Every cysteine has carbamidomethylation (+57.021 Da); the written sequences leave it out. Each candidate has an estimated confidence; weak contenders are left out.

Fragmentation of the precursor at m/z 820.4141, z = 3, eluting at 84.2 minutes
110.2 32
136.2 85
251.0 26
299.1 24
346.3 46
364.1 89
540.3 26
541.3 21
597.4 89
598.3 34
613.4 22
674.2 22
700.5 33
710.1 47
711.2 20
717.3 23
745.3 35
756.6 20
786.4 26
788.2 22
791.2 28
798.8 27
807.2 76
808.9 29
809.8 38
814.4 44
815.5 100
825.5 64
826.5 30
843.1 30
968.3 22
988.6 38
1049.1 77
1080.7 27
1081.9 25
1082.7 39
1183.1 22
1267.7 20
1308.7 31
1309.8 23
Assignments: 110.2 immonium H | 136.2 immonium Y | 299.1 y5++ | 346.3 b3-H2O | 364.1 b3 | 540.3 y4 | 597.4 y5 or b10++ | 745.3 y18+++ | 756.6 b19-H2O+++ | 808.9 b13-H2O++ | 814.4 p-H2O+++ | 825.5 y7 | 826.5 y7 isotope | 988.6 y8 | 1080.7 b9 | 1308.7 b11 | 1309.8 b11 isotope
Putative IDs:
1. LIHPYLDLDLDYYDLGVEHR [90%]
Mods: none
Chemical formula: C114H167N27O34
Calculated monoisotopic mass: 2458.2169 Da
Precursor mass error: +1.5 ppm
Intensity explained: 48%
Bond coverage: 8 of 19
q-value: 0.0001
Source protein: Isocitrate dehydrogenase [NADP] (icd, A0A1S1P833)
Observed mass: 2458.220 Da

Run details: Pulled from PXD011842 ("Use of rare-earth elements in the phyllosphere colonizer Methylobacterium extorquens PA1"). Species of origin: Methylorubrum extorquens PA1. Sample conditions: strain: PA1; material: bacterial cells; setting: in planta (Arabidopsis thaliana phyllosphere). Proteolysis: trypsin. Acquired on Orbitrap Fusion with HCD. Fragment m/z values are accurate only to about 0.5.